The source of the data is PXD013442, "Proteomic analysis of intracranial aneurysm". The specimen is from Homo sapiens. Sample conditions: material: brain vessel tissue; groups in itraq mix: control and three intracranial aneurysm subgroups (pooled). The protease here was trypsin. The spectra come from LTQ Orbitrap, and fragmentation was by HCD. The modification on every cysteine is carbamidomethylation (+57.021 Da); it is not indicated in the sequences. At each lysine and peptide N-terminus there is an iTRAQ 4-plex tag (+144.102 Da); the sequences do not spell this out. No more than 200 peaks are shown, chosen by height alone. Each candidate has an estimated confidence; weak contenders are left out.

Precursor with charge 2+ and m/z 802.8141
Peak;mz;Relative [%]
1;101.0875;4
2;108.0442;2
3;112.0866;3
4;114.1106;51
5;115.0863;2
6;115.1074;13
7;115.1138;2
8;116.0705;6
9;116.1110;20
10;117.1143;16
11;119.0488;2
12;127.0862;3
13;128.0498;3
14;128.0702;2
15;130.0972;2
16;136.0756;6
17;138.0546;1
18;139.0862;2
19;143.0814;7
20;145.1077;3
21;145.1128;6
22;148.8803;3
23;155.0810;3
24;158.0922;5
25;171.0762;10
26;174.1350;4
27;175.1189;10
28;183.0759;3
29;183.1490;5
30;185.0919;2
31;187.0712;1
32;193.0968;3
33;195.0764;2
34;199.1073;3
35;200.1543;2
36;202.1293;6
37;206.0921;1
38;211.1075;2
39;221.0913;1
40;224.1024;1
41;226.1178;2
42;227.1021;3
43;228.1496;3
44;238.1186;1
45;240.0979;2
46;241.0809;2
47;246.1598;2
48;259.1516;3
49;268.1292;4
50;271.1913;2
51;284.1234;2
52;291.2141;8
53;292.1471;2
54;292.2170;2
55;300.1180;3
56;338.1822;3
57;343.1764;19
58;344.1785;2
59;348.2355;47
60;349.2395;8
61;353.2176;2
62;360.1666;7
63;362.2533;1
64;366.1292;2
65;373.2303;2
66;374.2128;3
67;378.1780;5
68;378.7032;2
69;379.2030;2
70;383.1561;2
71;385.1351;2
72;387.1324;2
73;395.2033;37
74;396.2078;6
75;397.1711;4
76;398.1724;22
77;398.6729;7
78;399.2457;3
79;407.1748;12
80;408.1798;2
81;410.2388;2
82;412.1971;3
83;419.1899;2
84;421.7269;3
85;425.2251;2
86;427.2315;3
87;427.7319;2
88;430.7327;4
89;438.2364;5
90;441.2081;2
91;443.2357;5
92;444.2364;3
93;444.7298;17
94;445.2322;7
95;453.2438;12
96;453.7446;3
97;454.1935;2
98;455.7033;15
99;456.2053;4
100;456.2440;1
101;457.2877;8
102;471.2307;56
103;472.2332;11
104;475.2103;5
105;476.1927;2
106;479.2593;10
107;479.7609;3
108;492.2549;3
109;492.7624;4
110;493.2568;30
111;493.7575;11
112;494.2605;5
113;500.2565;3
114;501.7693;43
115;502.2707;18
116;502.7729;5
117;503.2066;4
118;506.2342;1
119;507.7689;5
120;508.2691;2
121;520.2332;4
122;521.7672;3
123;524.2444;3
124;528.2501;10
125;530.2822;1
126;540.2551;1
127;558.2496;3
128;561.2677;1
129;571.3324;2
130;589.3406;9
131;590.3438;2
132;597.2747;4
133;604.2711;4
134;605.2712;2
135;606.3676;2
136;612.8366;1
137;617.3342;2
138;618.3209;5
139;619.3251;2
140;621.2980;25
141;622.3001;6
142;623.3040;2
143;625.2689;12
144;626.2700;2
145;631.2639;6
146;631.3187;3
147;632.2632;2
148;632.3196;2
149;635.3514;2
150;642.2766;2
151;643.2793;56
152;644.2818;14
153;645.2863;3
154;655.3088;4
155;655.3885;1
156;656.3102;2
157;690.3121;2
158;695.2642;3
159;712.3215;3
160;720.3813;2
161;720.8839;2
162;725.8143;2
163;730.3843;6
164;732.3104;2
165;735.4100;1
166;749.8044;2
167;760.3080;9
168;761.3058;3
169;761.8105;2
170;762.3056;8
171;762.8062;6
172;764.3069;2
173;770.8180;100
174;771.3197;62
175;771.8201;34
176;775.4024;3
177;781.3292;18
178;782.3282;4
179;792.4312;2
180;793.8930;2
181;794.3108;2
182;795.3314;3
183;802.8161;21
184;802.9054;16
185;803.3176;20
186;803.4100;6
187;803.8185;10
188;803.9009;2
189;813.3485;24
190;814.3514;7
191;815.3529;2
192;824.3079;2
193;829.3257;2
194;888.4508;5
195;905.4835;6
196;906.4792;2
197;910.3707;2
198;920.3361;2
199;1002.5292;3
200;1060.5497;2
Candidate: M[+15.9949]DCQECPEGYR [99%]
Modified residues: oxidation on M1 | Formula: C60[13C]3H97N18[15N]O24S3 | Calculated monoisotopic mass: 1603.6187 Da | Share of listed intensity explained: 38% | Bond coverage: 9 of 10 | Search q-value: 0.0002 | From protein: Filamin-A (FLNA, P21333) | Residues: 2474-2484 | Protein's organism: Homo sapiens
Annotation: 112.09 immonium R-NH3, 114.11 reporter ion, 115.11 reporter ion, 115.11 reporter ion, 116.11 reporter ion, 117.11 reporter ion, 136.08 immonium Y, 145.11 intact tag, 158.09 y1-NH3, 175.12 y1, 292.15 b1, 338.18 y2, 378.18 y3-NH3, 395.20 y3, 396.21 y3+i, 407.17 b2, 408.18 b2+i, 503.21 b3-CH4SO, 506.23 y4-H2O, 524.24 y4, 604.27 y5-NH3, 605.27 y5-NH3+i, 621.30 y5, 622.30 y5+i, 623.30 y5+2i, 631.26 b4-CH4SO, 632.26 b4-CH4SO+i, 695.26 b4, 760.31 b5-CH4SO, 761.31 b5-CH4SO+i, 764.31 y6-NH3, 770.82 p-CH4SO(2+), 771.32 p-CH4SO(2+)+i, 771.82 p-CH4SO(2+)+2i, 781.33 y6, 782.33 y6+i, 794.31 p-NH3(2+), 802.82 p(2+), 803.32 p(2+)+i, 803.82 p(2+)+2i, 824.31 b5, 910.37 y7, 920.34 b6-CH4SO